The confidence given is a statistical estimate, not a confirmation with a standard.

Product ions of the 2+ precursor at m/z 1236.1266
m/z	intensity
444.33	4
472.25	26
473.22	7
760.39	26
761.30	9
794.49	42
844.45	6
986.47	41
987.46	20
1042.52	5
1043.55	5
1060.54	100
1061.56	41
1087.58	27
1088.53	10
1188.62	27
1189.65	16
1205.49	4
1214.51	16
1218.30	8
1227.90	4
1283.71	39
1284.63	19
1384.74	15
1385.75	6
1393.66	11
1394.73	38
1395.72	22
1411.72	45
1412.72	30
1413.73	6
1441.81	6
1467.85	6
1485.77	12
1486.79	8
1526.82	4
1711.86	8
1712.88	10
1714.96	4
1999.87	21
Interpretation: (tmt)-LEPSTSTDQPVTPEPTSQATR - 0.90
Modifications: a TMT 6/10/11-plex tag on the N-terminus | Formula: C101[13C]4H172N27[15N]O40 | Theoretical neutral mass: 2470.2390 Da | Mass error: -0.1 ppm | From protein: Mediator of DNA damage checkpoint protein 1 (MDC1, Q14676) | Location: 1414-1434 | Residues the ladder does not order: L1-E2, P3-T5, P10-V11, P13-E14, P15-R21
Ions assigned: 444.33 a2, 472.25 b2, 473.22 b2 M+1, 760.39 y7, 761.30 y7 M+1, 844.45 b6, 986.47 y9, 987.46 y9 M+1, 1042.52 b8-H2O, 1060.54 b8, 1061.56 b8 M+1, 1087.58 y10, 1088.53 y10 M+1, 1188.62 b9, 1189.65 b9 M+1, 1227.90 p-NH3(2+), 1283.71 y12, 1284.63 y12 M+1, 1384.74 b11, 1385.75 b11 M+1, 1393.66 y13-H2O, 1394.73 y13-NH3, 1395.72 y13-NH3 M+1, 1411.72 y13, 1412.72 y13 M+1, 1467.85 b12-H2O, 1485.77 b12, 1486.79 b12 M+1, 1526.82 y14, 1711.86 b14, 1712.88 b14 M+1, 1714.96 y16, 1999.87 y19

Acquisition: Source organism: Homo sapiens. Proteolysis was carried out with trypsin. These are CID spectra acquired on Orbitrap Fusion. Low-resolution MS/MS; allow 0.5 m/z on fragment masses.